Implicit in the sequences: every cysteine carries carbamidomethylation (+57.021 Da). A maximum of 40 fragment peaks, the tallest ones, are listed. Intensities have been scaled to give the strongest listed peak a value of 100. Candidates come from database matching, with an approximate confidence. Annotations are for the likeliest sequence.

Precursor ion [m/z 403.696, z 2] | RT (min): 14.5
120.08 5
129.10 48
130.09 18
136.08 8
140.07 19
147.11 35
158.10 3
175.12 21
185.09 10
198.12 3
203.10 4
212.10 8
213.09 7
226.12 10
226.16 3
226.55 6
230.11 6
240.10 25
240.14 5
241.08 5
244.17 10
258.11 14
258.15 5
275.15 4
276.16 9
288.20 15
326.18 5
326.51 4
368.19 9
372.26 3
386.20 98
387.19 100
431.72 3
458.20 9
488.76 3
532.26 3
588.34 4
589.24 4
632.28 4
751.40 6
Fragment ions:
| m/z | ion |
|---|---|
| 147.11 | y1 |
| 458.20 | b4 |
| 589.24 | b5 |
| 129.10 | y1-H2O |
| 130.09 | y1-NH3 |
Plausible peptides:
* RDADMAK [70%]
* another sequence or form [30%]
Observed mass: 805.377 Da

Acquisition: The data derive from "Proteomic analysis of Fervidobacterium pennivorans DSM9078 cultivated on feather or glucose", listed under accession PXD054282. The origin of the sample is Fervidobacterium pennivorans DSM 9078. Conditions of this sample: strain: DSM 9078; genome: CP003260. Protein cleavage by trypsin. The mass spectrometer was Orbitrap Exploris 480.